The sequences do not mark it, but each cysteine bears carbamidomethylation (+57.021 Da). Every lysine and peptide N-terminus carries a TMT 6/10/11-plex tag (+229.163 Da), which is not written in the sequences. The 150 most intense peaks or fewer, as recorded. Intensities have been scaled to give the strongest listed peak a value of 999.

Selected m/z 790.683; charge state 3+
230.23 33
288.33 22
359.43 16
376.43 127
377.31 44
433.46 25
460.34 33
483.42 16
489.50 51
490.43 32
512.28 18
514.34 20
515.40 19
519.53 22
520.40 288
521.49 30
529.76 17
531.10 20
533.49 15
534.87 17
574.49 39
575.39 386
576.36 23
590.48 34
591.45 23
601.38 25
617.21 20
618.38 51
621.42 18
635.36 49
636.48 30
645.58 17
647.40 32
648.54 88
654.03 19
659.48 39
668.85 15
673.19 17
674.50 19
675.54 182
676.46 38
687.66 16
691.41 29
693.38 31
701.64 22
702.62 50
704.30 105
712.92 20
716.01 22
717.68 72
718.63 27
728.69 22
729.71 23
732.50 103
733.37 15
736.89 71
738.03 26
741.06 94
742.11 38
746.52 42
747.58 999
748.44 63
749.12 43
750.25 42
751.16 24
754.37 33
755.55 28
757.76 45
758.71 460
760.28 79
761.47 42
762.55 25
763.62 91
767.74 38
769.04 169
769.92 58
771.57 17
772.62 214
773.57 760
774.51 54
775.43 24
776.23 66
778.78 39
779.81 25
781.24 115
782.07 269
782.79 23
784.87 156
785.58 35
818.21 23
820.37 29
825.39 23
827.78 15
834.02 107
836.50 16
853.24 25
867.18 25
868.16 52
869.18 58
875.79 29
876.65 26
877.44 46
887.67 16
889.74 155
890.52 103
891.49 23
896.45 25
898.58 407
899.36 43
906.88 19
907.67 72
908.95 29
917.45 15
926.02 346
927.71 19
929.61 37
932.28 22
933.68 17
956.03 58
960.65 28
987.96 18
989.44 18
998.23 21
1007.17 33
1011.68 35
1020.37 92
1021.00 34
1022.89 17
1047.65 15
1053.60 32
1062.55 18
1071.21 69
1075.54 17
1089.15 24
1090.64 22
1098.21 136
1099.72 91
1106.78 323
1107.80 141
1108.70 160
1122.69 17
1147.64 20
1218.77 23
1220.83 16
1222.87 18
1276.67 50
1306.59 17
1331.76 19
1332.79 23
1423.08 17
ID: TEDEGEYVCEASNDSGK, carrying a sodium ion in place of a proton (+21.982 Da) at an undetermined site
Conf.: highly likely, 90%
Marked peaks:
ion	m/z
b11-H2O++	758.71
y14++	898.58
b3	575.39
b14++	926.02
y3	520.40
precursor-H2O+++	784.87
y1	376.43
y13++	834.02
b4	704.30
b10++ or y5-NH3	732.50
y11++	741.06
y16++	1020.37
y15++	956.03
y4-NH3	618.38
y4	635.36
y1 isotope	377.31
y10++	659.48
b2	460.34
b7	1053.60
y3 isotope	521.49
y2	433.46
b3 isotope	576.36

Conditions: Sample from Mus musculus. Conditions of this sample: strain: Diversity Outbred; material: heart; mixed in run: 10 mice of ages 6, 12 and 18 months, both sexes. Proteolysis: trypsin. Note that the data were acquired on Orbitrap Fusion with CID fragmentation. Fragment tolerance: 0.5 m/z.